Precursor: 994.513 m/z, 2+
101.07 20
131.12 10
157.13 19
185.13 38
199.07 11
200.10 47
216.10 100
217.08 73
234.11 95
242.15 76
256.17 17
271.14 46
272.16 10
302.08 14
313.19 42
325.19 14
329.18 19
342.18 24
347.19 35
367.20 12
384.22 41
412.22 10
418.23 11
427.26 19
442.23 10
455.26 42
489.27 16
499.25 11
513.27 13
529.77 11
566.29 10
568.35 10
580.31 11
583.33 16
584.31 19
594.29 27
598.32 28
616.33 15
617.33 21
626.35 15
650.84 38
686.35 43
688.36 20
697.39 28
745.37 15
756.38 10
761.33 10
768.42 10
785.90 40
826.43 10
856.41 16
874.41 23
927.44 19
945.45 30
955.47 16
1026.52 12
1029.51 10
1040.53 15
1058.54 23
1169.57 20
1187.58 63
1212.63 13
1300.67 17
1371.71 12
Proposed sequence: LASASSVEEALEIAQAALQS (confidence 0.99)
Chemical formula: C84H142N22O33 | Share of listed intensity explained: 70% | Bonds covered: 14 of 19 | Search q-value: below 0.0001 | Measured neutral mass: 1987.011 Da | Order taken from the database: L1-A2, A4-V7, Q19-S20
Fragment annotation: immonium Q (101.07) | a2 (157.13) | b2 (185.13) | internal AQ (200.10) | y2-H2O (216.10) | y2-NH3 (217.08) | y2 (234.11) | internal LQ (242.15) | internal AAL (256.17) | internal AQA (271.14) | b3 (272.16) | internal IAQ (313.19) | b4-H2O (325.19) | y3-H2O (329.18) | internal AQAA (342.18) | y3 (347.19) | internal IAQA (384.22) | b5-H2O (412.22) | y4 (418.23) | internal EIAQ (442.23) | y5 (489.27) | b6-H2O (499.25) | b7-H2O (598.32) | b7 (616.33) | y6 (617.33) | y7 (688.36) | b8 (745.37) | b9-H2O (856.41) | b9 (874.41) | b10-H2O (927.44) | b10 (945.45) | b11-H2O (1040.53) | b11 (1058.54) | b12-H2O (1169.57) | b12 (1187.58) | b13 (1300.67) | b14 (1371.71)

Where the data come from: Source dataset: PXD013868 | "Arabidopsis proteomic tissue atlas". Material from Arabidopsis thaliana was analysed. Enzyme: trypsin. The fragmentation method was HCD, and the measurements were made on Q Exactive HF.